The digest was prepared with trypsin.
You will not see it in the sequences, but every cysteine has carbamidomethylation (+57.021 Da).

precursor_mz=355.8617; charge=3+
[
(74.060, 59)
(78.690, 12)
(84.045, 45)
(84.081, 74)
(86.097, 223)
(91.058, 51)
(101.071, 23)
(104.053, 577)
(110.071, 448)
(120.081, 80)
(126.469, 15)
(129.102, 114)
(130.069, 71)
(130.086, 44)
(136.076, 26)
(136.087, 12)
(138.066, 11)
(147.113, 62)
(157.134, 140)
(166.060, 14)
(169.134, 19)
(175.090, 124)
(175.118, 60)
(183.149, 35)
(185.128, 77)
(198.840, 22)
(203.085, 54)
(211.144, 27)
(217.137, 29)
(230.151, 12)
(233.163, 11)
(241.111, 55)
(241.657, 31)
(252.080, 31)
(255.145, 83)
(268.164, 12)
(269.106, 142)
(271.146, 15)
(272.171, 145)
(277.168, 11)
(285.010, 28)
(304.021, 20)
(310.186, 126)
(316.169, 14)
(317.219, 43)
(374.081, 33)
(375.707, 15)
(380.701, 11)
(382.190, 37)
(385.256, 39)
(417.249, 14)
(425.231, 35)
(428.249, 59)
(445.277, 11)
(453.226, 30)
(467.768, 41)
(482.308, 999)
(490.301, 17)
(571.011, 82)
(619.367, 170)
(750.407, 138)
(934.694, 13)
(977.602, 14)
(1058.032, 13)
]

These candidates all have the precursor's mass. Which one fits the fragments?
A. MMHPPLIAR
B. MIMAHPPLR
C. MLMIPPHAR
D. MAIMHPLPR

Choose D, MAIMHPLPR. b and y ions matched in the spectrum: 2 for A, 7 for B, 2 for C and 12 for D.

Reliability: 99%
Fragment ions:
y(4): 482.308
immonium M: 104.053
immonium H: 110.071
immonium L/I: 86.097
y(5): 619.367
y(2): 272.171
int. MH: 269.106
int. AI-CO: 157.134
y(6): 750.407
y(5)^2: 310.186
a(2): 175.090
y(2)-NH3: 255.145
int. AI: 185.128
y(1): 175.118
int. MH-CO: 241.111
b(2): 203.085
y(8)^2: 467.768
y(3): 385.256
int. IMH: 382.190
int. PL-CO: 183.149
y(4)^2: 241.657
int. AIMH: 453.226
int. PL: 211.144
y(6)^2: 375.707
b(3): 316.169